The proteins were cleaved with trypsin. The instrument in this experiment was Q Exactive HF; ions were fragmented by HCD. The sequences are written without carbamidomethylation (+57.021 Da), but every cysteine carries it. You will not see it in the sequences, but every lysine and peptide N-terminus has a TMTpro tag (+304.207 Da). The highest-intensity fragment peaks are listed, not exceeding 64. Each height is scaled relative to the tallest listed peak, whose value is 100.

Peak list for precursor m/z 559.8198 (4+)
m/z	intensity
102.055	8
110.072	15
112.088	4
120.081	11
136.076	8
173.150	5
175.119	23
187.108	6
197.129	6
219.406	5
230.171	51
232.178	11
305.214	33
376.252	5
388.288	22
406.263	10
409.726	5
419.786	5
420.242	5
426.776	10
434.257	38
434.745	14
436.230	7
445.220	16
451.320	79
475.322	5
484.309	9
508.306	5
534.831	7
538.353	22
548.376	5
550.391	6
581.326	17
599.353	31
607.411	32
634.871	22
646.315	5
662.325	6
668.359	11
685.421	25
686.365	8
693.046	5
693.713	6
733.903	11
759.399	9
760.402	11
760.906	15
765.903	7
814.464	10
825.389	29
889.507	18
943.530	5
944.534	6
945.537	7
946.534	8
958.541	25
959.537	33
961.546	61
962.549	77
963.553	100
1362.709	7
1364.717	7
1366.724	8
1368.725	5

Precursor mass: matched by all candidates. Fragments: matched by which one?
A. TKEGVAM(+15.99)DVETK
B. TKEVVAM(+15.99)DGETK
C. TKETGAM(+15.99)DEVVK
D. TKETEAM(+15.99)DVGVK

D - TKETEAM(+15.99)DVGVK. Counting the matched b and y ions gives 4 for A, 4 for B, 6 for C and 10 for D.

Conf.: high, 99%
Annotation: 102.055 is imm(E), 305.214 is intact tag, 406.263 is b1, 419.786 is b2^2+, 451.320 is y1, 484.309 is b3^2+, 534.831 is b4^2+, 550.391 is y2, 599.353 is b5^2+, 607.411 is y3, 634.871 is b6^2+, 765.903 is b8^2+